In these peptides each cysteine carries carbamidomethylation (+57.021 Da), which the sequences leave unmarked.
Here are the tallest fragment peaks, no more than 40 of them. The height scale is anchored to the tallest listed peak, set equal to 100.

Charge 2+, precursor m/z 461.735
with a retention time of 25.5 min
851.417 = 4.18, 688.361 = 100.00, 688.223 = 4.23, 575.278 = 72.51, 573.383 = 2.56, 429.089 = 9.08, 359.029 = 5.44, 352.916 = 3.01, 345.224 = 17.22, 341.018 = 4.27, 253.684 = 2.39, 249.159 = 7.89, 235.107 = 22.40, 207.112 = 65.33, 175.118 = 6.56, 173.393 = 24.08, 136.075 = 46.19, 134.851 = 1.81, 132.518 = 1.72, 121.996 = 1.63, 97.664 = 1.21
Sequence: AYIDDVAR
P(correct): 99%
Could also be: none close
Elemental formula: C40H63N11O14 | Theoretical neutral mass: 921.4556 Da | Cleavages seen: 5 of 7 | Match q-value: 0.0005 | Protein: ATP-binding protein (FEAC_20570, A0A0D8FSE7) | Position in protein: 197-204
Annotation: 136.075 -> imm. Y, 175.118 -> y1, 207.112 -> a2, 235.107 -> b2, 345.224 -> y3, 575.278 -> y5, 688.361 -> y6, 851.417 -> y7

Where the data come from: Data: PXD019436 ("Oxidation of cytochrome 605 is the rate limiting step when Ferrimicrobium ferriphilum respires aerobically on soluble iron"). Sample from Ferrimicrobium acidiphilum DSM 19497. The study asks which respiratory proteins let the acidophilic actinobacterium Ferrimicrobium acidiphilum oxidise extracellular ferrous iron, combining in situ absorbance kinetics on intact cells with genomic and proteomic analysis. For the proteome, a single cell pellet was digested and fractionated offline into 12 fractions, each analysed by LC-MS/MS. The sample: run type: fraction series; strain: DSM 19497; material: cells; fraction: basic reverse phase fraction 03. Proteins were cut into peptides with trypsin. MS2 spectra: HCD, acquired on Orbitrap Fusion.